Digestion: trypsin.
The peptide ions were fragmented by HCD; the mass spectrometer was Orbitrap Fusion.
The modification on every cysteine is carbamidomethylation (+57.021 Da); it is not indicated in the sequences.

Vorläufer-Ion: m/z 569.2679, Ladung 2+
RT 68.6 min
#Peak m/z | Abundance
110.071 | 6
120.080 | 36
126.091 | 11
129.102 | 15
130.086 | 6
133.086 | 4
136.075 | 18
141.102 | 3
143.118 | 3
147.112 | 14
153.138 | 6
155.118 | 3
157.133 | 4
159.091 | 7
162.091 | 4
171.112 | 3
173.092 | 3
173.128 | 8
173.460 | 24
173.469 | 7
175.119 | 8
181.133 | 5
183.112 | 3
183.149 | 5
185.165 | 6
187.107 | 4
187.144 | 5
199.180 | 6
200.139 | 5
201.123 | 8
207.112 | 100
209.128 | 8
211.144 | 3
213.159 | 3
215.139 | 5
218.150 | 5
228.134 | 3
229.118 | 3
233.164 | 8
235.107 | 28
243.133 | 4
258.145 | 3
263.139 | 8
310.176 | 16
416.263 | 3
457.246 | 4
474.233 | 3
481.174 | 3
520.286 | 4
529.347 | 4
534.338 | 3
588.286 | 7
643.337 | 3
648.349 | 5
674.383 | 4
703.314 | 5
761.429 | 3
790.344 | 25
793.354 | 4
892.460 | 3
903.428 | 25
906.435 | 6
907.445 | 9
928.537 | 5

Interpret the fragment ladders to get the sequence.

The neutral mass of the precursor (m/z 569.2679, 2+) is 1136.521 Da.

For the y series, read from the C-terminus and start from water plus a proton (19.018):
y1 147.112: +128.094 = K
y2 310.176: +163.064 = Y
y3 457.246: +147.070 = F
y4 588.286: +131.040 = M
y5 703.314: +115.028 = D
y6 790.344: +87.030 = S
y7 903.428: +113.084 = L/I
Between the last y ion and the whole peptide (MH+): 234.10 = perhaps A + Y, or F + S, or H + P (order unknown)

Reading, N- to C-terminus: [gap 234.10]LSDMFYK (unresolved stretches are given as masses). Any L could be I.

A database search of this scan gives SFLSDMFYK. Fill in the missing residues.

234.10 Da is SF, whose residues add up to 234.100.
Whole peptide: calculated 1136.521 Da, measured 1136.521.

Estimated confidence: high
Peak annotations: y1 = 147.112, y2 = 310.176, y3 = 457.246, y4 = 588.286, y5 = 703.314, y6 = 790.344, y7 = 903.428, b2 = 235.107, y1-H2O = 129.102, y1-NH3 = 130.086, a2 = 207.112, LS-CO internal = 173.128, LS-H2O internal = 183.112, LS internal = 201.123, SDMF internal = 481.174, Imm-F = 120.080, Imm-Y = 136.075